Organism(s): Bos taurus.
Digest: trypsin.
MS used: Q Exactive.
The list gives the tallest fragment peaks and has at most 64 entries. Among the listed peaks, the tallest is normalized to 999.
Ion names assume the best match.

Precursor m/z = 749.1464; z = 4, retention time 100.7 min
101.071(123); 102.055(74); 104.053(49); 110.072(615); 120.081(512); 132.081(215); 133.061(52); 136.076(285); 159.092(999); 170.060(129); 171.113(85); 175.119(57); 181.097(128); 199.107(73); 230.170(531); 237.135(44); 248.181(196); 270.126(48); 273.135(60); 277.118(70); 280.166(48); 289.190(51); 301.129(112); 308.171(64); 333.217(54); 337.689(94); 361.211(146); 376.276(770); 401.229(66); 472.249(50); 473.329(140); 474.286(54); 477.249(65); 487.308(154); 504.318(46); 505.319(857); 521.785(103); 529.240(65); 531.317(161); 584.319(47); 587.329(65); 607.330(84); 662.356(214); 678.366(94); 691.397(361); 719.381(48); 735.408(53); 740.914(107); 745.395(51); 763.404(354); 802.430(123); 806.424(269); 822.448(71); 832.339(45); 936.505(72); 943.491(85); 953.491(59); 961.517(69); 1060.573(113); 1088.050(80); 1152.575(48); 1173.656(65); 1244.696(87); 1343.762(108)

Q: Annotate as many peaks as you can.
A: y1 +K[TMT6plex] (376.276), y2 +E (505.319), y3 +W (691.397), b1 +[TMT6plex]-M (361.211), b3 +IG (531.317), b4 +M (662.356), b5 +T (763.404), b8 +PTV (1060.573), b9 +I (1173.656), b10 +A (1244.696), b11 +V (1343.762), b12(2+) +H (740.914), b13(2+) +Y (822.448), b15(2+) +LD (936.505), b18(2+) +STD (1088.050), y2-H2O (487.308), y3-NH3(2+) (337.689), y4-NH3 (802.430), y4-H2O(2+) (401.229), b5-H2O (745.395), b7-H2O (943.491), a1 (333.217), a5 (735.408), internal IG (171.113), internal TP-H2O (181.097), internal TP (199.107), internal VH (237.135), internal HY-CO (273.135), internal HY (301.129), internal AVH (308.171), internal HYLD (529.240), imm(Q) (101.071), imm(E) (102.055), imm(M) (104.053), imm(H) (110.072), imm(Y) (136.076), imm(W) (159.092), whole tag (230.170)

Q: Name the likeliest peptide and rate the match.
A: [TMT6plex]-MIGMTPTVIAVHYLDSTDQWEK[TMT6plex] (99%)